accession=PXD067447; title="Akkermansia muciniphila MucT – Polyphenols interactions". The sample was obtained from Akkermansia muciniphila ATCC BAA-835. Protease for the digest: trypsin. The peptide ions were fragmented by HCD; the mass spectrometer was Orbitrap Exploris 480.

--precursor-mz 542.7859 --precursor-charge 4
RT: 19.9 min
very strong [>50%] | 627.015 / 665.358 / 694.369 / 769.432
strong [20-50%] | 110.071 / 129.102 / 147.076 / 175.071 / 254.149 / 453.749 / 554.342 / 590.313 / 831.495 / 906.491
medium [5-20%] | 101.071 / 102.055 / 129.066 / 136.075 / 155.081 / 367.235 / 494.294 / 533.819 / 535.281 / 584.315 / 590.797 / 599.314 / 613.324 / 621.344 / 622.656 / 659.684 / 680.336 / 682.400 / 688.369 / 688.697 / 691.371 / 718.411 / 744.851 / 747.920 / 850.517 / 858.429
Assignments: 101.071 -> Q immonium, 110.071 -> H immonium, 129.102 -> y1-H2O, 136.075 -> Y immonium, 147.076 -> a2, 155.081 -> PG internal, 175.071 -> b2, 453.749 -> y8 2+, 535.281 -> y9 2+, 554.342 -> y5, 590.797 -> y10-NH3 2+, 599.314 -> y10 2+, 627.015 -> y16 3+, 665.358 -> y17 3+, 682.400 -> y6, 691.371 -> y12 2+, 694.369 -> y18 3+, 769.432 -> y7, 858.429 -> b8, 906.491 -> y8
Best hit: SSDIRLDALQYHSQPRPGK
Confidence: very strong
Chemical formula: C93H150N30O30 | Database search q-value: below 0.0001 | Protein: Malate dehydrogenase (Oxaloacetate-decarboxylating) (NADP(+)) (Amuc_2106, B2UPN7) | Position in protein: 2-20 | Protein's organism: Akkermansia muciniphila | Precursor neutral mass: 2167.114 Da | Stretches of unproven order: I4-D7, P15-K19